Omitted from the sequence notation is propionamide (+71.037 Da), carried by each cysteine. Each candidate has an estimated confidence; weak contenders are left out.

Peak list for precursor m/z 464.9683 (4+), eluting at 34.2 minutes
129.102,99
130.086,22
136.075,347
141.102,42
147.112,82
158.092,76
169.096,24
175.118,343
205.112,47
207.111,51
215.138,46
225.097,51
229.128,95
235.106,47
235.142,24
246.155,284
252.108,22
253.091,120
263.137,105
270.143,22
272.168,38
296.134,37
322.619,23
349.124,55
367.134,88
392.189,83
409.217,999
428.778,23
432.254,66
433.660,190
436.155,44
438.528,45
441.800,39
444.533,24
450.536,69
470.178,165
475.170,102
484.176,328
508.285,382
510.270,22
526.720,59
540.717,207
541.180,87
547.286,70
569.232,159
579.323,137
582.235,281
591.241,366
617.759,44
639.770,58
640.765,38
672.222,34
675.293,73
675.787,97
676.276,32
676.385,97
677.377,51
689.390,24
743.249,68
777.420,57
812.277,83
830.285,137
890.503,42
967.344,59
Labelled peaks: 175.118 is y1, 246.155 is y2, 409.217 is y3, 205.112 is y3^2+, 508.285 is y4, 579.323 is y5, 777.420 is y7, 890.503 is y8, 253.091 is b2, 367.134 is b3, 541.180 is b4, 672.222 is b5, 743.249 is b6, 830.285 is b7, 967.344 is b8, 484.176 is b8^2+, 540.717 is b9^2+, 591.241 is b10^2+, 639.770 is b11^2+, 158.092 is y1-NH3, 229.128 is y2-NH3, 392.189 is y3-NH3, 349.124 is b3-H2O, 812.277 is b7-H2O, 475.170 is b8-H2O^2+, 582.235 is b10-H2O^2+, 225.097 is a2, 141.102 is internal PA-CO, 169.096 is internal PA, 207.111 is internal YA-CO, 215.138 is internal LT, 235.106 is internal YA, 235.142 is internal VY-CO, 263.137 is internal VY, 270.143 is internal TPA, 296.134 is internal ASH, 136.075 is Imm-Y
Possible sequences:
1. HN(+0.98)NCMASHLTPAVYAR (confidence 0.70)
2. HNN(+0.98)CMASHLTPAVYAR (confidence 0.30)
Too few site-determining ions to place the modification firmly.
Observed mass: 1855.844 Da

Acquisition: The biological source of the sample is Homo sapiens. Experimental condition: material: brain tissue, Brodmann area 39; extract: sarkosyl-insoluble fraction; clinical group: Pick's disease. Proteins were cut into peptides with trypsin. Recorded with HCD fragmentation (instrument: Q Exactive HF).